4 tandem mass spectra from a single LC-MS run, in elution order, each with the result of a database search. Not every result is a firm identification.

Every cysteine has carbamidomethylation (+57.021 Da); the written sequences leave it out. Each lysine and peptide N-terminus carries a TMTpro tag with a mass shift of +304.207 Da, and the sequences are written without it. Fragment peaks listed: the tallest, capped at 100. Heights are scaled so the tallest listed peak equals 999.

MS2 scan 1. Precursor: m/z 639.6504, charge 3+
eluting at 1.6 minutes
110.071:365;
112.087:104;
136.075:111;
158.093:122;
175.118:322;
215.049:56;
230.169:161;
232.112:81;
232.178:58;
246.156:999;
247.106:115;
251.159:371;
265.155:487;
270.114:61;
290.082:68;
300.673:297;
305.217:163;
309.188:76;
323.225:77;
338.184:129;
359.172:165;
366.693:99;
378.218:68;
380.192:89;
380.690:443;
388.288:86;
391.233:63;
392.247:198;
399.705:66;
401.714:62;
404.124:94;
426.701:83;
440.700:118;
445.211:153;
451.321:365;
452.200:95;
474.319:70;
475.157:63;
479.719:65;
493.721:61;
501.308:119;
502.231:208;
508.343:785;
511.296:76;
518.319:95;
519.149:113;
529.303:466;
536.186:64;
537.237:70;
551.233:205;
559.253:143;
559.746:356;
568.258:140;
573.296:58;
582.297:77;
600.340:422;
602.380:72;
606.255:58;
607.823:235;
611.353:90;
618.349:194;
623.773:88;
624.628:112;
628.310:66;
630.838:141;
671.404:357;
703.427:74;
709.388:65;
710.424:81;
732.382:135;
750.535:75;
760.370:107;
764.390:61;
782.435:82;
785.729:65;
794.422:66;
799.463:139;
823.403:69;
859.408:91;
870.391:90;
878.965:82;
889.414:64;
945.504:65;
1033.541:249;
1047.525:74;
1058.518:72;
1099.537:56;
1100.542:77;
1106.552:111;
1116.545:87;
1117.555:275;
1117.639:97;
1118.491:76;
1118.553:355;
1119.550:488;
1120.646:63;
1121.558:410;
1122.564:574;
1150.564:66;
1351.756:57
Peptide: SHACENDQYGK
Probability correct: 0.99
Molecular formula: C68[13C]14H127N19[15N]4O27S | Bonds covered: 10 of 10 | From protein: Prolow-density lipoprotein receptor-related protein 1 (LRP1, Q07954) | Position in protein: 475-485
Fragment ions: 508.343 (y2+), 265.155 (b2++), 529.303 (b2+), 380.690 (b4++), 600.340 (b3+), 110.071 (imm H), 451.321 (y1+), 671.404 (y3+), 559.746 (b7++), 300.673 (b3++), 502.231 (b6++), 551.233 (b7-NH3++), 392.247 (b1+), 445.211 (b5++), 799.463 (y4+), 732.382 (a4+), 501.308 (a2+), 519.149 (internal CEND), 136.075 (imm Y), 760.370 (b4+), 404.124 (internal CEN), 623.773 (b8++), 782.435 (y4-NH3+), 1118.491 (b7+), 511.296 (b2-H2O+), 889.414 (b5+), 475.157 (internal ACEN), 493.721 (b6-NH3++)

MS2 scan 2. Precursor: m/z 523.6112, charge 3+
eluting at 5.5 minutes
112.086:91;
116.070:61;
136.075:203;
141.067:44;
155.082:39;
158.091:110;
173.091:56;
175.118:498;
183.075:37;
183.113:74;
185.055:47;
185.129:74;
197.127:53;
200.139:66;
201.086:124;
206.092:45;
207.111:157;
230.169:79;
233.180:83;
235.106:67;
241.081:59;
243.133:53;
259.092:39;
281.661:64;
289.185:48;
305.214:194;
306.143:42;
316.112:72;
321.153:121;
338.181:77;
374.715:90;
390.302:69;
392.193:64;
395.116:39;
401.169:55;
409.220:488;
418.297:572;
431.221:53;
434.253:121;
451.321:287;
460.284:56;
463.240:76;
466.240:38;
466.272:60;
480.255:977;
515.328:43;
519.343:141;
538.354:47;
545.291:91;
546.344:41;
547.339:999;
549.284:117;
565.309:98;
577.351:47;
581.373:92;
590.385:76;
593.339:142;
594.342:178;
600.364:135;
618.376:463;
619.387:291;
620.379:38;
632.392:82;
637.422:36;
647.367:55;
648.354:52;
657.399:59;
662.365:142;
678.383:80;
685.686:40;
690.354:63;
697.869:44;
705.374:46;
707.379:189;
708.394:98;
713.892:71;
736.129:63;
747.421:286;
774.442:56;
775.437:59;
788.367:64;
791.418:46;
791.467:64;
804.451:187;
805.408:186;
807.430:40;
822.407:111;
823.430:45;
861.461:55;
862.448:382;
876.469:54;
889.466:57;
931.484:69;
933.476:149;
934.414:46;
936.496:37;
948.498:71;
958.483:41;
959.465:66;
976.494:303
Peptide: LEAEN[Deamidated]NLAAYR
Probability correct: 0.98
Molecular formula: C62[13C]7H110N16[15N]2O23 | Bonds covered: 10 of 10 | From protein: Glial fibrillary acidic protein (GFAP, P14136) | Position in protein: 163-173
Fragment ions: 547.339 (b2+), 480.255 (y4+), 418.297 (b1+), 175.118 (y1+), 409.220 (y3+), 618.376 (b3+), 862.448 (b5+), 976.494 (b6+), 747.421 (b4+), 136.075 (imm Y), 305.214 (cleaved tag), 707.379 (y6+), 207.111 (internal AY-CO), 593.339 (y5+), 519.343 (a2+), 600.364 (b3-H2O+), 201.086 (internal EA), 321.153 (y2-NH3+), 822.407 (y7+), 158.091 (y1-NH3+), 112.086 (imm R-NH3), 338.181 (y2+), 590.385 (a3+), 185.129 (internal LA), 316.112 (internal AEN[Deamidated]), 948.498 (a6+), 390.302 (a1+), 235.106 (internal AY), 959.465 (b6-NH3+), 392.193 (y3-NH3+), 690.354 (y6-NH3+), 173.091 (internal EA-CO), 934.414 (y8-NH3+), 306.143 (internal AAY), 958.483 (b6-H2O+), 183.075 (internal EA-H2O)

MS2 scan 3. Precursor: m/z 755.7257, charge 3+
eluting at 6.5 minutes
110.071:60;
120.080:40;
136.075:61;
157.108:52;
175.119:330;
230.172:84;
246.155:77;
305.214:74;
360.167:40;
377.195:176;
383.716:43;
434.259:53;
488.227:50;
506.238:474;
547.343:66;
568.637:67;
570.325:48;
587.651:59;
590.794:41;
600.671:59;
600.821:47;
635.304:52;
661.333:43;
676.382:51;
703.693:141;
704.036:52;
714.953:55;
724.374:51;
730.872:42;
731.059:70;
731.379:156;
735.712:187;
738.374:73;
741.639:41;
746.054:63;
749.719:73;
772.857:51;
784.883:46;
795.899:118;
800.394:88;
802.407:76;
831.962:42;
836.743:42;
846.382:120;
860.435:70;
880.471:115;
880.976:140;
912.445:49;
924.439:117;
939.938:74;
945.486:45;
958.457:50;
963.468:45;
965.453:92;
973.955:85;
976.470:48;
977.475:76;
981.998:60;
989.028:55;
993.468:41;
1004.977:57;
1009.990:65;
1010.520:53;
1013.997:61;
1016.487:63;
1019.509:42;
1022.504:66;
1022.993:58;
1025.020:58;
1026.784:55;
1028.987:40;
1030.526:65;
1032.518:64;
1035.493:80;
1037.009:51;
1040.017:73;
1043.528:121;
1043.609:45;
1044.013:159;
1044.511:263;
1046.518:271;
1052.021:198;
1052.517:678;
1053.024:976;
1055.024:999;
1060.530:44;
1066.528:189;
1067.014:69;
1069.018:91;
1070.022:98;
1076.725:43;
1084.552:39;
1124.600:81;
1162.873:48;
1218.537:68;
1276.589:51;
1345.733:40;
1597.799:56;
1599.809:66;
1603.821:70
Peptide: LEEEGQSLKDEMAR plus a sodium ion in place of a proton (+21.982 Da), site not determined
Probability correct: 0.90
From protein: Glial fibrillary acidic protein (GFAP, P14136) | Position in protein: 331-344
Fragment ions: 506.238 (y4+), 175.119 (y1+), 377.195 (y3+), 880.976 (b10++ 13C), 924.439 (y13++), 880.471 (b10++), 246.155 (y2+), 305.214 (cleaved tag), 749.719 (precursor-H2O+++), 547.343 (b2+), 1010.520 (b12++), 157.108 (y1-H2O+), 676.382 (b3+), 1037.009 (b13-H2O++), 488.227 (y4-H2O+), 730.872 (y10++), 360.167 (y3-NH3+)

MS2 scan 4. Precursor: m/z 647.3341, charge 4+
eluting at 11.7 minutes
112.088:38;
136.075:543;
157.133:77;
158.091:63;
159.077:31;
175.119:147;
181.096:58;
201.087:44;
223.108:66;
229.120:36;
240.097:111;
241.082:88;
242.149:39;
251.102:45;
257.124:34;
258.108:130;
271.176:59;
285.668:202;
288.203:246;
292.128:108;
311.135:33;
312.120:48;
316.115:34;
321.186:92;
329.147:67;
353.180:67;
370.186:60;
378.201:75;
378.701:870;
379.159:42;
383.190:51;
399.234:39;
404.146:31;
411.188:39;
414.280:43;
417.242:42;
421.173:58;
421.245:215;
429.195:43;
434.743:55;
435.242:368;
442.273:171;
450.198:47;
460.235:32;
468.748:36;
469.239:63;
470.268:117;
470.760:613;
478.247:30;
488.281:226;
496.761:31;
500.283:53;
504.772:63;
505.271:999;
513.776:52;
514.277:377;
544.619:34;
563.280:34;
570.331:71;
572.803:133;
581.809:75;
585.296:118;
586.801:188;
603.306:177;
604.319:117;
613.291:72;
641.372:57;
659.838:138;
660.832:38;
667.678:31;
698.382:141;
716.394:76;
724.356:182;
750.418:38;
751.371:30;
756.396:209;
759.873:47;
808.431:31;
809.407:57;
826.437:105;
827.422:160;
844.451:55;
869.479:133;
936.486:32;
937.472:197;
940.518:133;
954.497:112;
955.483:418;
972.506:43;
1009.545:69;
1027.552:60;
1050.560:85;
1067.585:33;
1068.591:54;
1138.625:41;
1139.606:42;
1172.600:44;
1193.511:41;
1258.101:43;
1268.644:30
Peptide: unidentified

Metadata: Biological source: Homo sapiens. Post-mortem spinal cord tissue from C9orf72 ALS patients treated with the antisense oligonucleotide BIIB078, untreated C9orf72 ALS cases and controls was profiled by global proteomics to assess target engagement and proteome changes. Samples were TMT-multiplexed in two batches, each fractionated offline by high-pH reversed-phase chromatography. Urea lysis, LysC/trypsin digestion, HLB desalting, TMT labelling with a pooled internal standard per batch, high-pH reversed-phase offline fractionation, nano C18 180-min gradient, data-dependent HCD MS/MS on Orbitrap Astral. Sample conditions: run type: fraction series; material: spinal cord tissue; extract: high-pH reversed-phase peptide fraction; fraction: 56. Proteins were proteolysed with trypsin. The fragmentation method was HCD, and the measurements were made on Orbitrap Astral.